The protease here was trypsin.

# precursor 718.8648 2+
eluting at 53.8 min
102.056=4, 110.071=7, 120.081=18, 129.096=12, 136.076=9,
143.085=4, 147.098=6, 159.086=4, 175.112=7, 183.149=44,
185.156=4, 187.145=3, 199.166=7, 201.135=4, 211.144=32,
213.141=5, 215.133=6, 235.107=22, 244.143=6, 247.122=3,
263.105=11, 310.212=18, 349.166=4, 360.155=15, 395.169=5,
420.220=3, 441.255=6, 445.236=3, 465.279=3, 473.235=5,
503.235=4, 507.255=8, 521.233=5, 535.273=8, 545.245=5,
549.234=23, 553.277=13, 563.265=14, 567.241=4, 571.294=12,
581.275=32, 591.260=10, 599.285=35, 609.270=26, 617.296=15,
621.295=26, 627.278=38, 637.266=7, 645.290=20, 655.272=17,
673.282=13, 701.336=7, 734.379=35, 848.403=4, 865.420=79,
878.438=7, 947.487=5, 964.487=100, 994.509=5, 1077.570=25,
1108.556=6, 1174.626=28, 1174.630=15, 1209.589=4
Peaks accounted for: 964.49 (y9), 865.42 (y8), 183.15 (int PI-CO), 734.38 (y7), 211.14 (int PI), 1174.63 (y11), 621.30 (y6), 1077.57 (y10), 235.11 (a2), 310.21 (int PIV), 120.08 (imm F), 360.16 (b3), 263.11 (b2), 507.26 (y5), 441.26 (int PIVM), 244.14 (y2-H2O), 473.24 (b4), 420.22 (y4)
Peptide call: DFPIVMLNSTGSR (secure, 99%)
Mass error: +1.5 ppm | Bonds covered: 8 of 12 | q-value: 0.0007 | Stretches of unproven order: D1-F2, T10-R13